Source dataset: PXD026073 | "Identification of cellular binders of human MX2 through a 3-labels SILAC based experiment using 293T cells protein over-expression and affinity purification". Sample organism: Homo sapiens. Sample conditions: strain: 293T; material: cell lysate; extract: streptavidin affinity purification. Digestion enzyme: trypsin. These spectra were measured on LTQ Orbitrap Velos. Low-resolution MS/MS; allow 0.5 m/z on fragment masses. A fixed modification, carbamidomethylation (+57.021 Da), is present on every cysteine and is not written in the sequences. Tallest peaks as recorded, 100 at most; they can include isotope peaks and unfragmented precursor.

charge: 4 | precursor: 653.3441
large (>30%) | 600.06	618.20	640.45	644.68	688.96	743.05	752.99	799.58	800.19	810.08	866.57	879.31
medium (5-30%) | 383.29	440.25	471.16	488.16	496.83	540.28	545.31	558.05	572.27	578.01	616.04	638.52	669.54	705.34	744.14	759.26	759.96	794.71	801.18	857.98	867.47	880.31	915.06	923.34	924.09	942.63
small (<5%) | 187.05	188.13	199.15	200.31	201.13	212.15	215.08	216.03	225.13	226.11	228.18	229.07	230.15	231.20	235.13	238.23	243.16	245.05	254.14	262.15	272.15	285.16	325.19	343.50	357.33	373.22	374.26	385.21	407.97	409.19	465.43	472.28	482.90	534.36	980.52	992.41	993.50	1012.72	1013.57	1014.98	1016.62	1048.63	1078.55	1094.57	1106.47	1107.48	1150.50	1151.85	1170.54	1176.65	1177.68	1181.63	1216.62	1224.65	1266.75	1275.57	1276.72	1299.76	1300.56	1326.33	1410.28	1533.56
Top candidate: HFGEFFNLNQTVQSTIEDIK[Label:13C(6)15N(2)]VK[Label:13C(6)15N(2)]
Confidence: high, 99%
Chemical formula: C106[13C]12H180N26[15N]4O36
Cleavages seen: 7 of 21
Source protein: Interferon-induced GTP-binding protein Mx2 (MX2, P20592)
Protein positions: 538-559
Taxon: Homo sapiens
Order not fixed by the main ion series: H1-E4, V12-K22
Ion assignments:
638.52  y_11^2
688.96  y_12^2
752.99  y_13^2
810.08  y_14^2
540.28  y_14^3
866.57  y_15^2
578.01  y_15^3
616.04  y_16^3
471.16  b_4
383.29  b_6^2
879.31  b_7
440.25  b_7^2
992.41  b_8
496.83  b_8^2
373.22  y_3-NH3
600.06  b_5-H2O
572.27  y_15-H2O^3 or y_15-NH3^3
618.20  b_5 or y_5
857.98  y_15-NH3^2 or y_15-H2O^2
923.34  y_16^2 or b_16-H2O^2
880.31  b_7 13C
993.50  b_8 13C